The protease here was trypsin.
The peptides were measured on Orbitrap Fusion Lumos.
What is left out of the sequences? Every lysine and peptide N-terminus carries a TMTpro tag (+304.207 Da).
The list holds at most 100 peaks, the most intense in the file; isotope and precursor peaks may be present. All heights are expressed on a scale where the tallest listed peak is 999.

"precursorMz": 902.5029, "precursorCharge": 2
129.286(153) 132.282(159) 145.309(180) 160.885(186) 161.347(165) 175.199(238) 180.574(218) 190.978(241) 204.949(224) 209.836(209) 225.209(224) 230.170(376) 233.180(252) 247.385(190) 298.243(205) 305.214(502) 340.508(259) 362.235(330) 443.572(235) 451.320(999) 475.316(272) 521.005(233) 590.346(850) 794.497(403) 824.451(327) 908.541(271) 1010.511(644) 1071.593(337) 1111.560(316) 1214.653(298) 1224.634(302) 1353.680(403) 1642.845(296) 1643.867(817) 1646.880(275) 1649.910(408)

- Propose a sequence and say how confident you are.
  GIDFSADTIEK [confident]

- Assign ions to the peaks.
  y1 (451.320), y4 (794.497), y8 (1214.653), b1 (362.235), b2 (475.316), b3 (590.346), b5 (824.451), b7 (1010.511), b8 (1111.560), b9 (1224.634), b10 (1353.680), tag ion (305.214)

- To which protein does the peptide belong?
  Cerebral dopamine neurotrophic factor (Cdnf, Q8CC36), residues 55 to 65.

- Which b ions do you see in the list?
  b1, b2, b3, b5, b7, b8, b9 and b10.

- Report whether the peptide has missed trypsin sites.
  None were missed.

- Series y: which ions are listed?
  y1, y4 and y8.